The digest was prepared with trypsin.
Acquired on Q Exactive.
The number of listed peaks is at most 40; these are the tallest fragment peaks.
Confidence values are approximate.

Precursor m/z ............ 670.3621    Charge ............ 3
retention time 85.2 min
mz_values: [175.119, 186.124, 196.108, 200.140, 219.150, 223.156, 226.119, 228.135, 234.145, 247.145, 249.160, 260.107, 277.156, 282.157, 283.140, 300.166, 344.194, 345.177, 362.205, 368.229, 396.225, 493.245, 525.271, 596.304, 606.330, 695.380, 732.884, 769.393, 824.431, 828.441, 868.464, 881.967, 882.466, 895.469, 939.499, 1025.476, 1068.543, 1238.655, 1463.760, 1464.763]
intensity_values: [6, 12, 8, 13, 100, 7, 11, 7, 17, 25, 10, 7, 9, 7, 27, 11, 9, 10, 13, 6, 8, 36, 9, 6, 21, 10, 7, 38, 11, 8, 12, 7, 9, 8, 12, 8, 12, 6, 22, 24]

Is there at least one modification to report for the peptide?
None to report.

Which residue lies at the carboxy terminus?
Lysine, K.

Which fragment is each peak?
- 234.145: y2
- 362.205: y3
- 493.245: y4
- 606.330: y5
- 769.393: y6
- 868.464: y7
- 939.499: y8
- 1068.543: y9
- 1238.655: y11
- 1463.760: y13
- 881.967: y16^2+
- 247.145: b2
- 828.441: b8
- 824.431: b15^2+
- 344.194: y3-H2O
- 345.177: y3-NH3
- 219.150: a2
- 186.124: int GK
- 226.119: int PQ
- 249.160: int YI-CO
- 260.107: int MQ
- 277.156: int YI
- 283.140: int PQG
- 300.166: int NGK
- 396.225: int PQGI
- 525.271: int PQGIE
- 596.304: int PQGIEA
- 882.466: y16^2+ 13C
- 1464.763: y13 13C

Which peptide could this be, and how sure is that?
#1 FVNGKPQGIEAVYIMQSK (confident, 99%)

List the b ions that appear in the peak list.
b2, b8 and b15.

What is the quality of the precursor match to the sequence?
The deviation from the calculated m/z of 670.3557 is +9.6 ppm.